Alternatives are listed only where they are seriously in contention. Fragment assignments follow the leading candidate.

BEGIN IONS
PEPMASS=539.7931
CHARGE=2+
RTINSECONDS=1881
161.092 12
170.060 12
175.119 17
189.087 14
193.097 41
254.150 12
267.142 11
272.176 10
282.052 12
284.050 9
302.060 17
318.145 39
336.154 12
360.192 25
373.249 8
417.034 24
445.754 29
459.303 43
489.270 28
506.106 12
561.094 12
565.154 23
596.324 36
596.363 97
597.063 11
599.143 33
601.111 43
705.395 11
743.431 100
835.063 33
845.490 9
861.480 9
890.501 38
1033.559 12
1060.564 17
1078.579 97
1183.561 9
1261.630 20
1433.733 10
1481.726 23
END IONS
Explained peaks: y1+ (175.119); y3+ (459.303); y4+ (596.363); y5+ (743.431); y6+ (890.501); y6++ (445.754); y7++ (489.270); b2+ (189.087); b3+ (336.154); b3-H2O+ (318.145); a2+ (161.092); prec+ (1078.579)
Best match: TSFFHVK[Carbamidomethyl]R
Reliability: 70%
Measured neutral mass: 1077.572 Da

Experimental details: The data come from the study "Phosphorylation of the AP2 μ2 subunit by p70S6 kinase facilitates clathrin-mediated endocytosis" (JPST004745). The sample under study is from Rattus rattus. Ap2m1 (μ2) protein analysed for phosphosites on an LTQ Orbitrap Elite. The digestion used trypsin. What were the spectra measured on? LTQ Orbitrap Elite.